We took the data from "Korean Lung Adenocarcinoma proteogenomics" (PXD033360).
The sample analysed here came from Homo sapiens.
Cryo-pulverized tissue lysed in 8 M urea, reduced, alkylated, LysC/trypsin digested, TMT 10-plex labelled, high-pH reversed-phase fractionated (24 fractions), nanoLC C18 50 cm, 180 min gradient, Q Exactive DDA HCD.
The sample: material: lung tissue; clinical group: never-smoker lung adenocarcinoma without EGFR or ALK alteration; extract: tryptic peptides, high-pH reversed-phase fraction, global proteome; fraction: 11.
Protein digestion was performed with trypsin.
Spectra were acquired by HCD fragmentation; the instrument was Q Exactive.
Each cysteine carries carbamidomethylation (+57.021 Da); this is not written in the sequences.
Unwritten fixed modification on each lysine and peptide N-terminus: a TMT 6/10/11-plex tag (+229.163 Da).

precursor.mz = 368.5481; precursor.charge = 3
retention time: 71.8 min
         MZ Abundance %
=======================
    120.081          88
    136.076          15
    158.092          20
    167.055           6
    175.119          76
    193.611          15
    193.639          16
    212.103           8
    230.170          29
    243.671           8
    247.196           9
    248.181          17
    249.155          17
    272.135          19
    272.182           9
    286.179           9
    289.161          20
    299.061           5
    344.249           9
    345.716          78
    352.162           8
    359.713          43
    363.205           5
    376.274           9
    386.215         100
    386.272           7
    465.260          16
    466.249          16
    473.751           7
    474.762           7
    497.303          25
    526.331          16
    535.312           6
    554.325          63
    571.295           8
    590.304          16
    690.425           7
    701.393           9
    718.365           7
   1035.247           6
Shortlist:
* RQGFPNR - 99%
Elemental formula: C45[13C]4H79N16[15N]O12
Precursor error: +2.4 ppm
Intensity explained: 71%
Peptide ends: one end was not made by the enzyme
Order not shown by the fragments: none
Fragment assignments: 175.119 y_1 +R, 289.161 y_2 +N, 386.215 y_3 +P, 193.611 y_3 2+, 590.304 y_5 +GF, 718.365 y_6 +Q, 386.272 b_1 +R, 193.639 b_1 2+, 286.179 b_3 2+ +QG, 359.713 b_4 2+ +F, 465.260 b_6 2+ +PN, 158.092 y_1-NH3, 272.135 y_2-NH3, 497.303 b_2-NH3, 249.155 b_2-NH3 2+, 554.325 b_3-NH3, 701.393 b_4-NH3, 212.103 PN internal, 120.081 immonium F, 230.170 tag ion